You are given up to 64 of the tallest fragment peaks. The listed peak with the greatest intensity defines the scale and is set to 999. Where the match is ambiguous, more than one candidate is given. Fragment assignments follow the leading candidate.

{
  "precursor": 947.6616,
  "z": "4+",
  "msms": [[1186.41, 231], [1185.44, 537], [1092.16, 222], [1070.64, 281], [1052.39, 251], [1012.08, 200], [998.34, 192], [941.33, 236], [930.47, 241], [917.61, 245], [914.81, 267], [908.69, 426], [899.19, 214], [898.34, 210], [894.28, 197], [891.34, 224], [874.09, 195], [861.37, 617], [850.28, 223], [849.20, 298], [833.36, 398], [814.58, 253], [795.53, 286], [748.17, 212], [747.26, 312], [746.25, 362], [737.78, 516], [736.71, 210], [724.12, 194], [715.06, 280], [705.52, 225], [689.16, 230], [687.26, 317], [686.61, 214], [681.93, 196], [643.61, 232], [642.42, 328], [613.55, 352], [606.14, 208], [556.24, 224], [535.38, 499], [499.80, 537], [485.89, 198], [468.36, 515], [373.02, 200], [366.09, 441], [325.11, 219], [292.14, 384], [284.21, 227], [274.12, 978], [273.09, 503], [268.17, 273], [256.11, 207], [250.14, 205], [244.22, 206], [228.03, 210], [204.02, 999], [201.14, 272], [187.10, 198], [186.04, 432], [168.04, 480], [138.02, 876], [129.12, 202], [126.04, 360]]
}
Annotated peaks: 129.12 (y1-H2O+) | 244.22 (b2+ or b5++) | 273.09 (a3+) | 284.21 (y2+) | 468.36 (y4+) | 499.80 (b10++) | 535.38 (b11++) | 556.24 (b6-H2O+) | 642.42 (y11++) | 715.06 (y20+++) | 746.25 (b15++) | 849.20 (y24+++) | 861.37 (b9+) | 874.09 (b18++) | 917.61 (b19++) | 941.33 (y9-H3PO4+) | 998.34 (b10+) | 1185.44 (y11-H3PO4+) | 1186.41 (y11-H3PO4+ isotope)
Candidate: SRGEGSSSLHASSFTPGTSPTSVSSLDEDSDSS[Phospho]PSHK (prob. 35%) or SRGEGSSSLHASSFTPGTSPTSVSSLDEDS[Phospho]DSSPSHK (prob. 20%) or SRGEGSSSLHASSFTPGTSPTSVS[Phospho]SLDEDSDSSPSHK (prob. 5%) or SRGEGSSSLHASSFTPGTSPTSVSSLDEDSDS[Phospho]SPSHK (prob. 5%) or other (prob. 35%)
The peaks do not settle the modification site.
Precursor neutral mass: 3786.617 Da

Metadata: Sample source (organism): Mus musculus. The instrument was Orbitrap Fusion Lumos. Fragment tolerance: 0.5 m/z.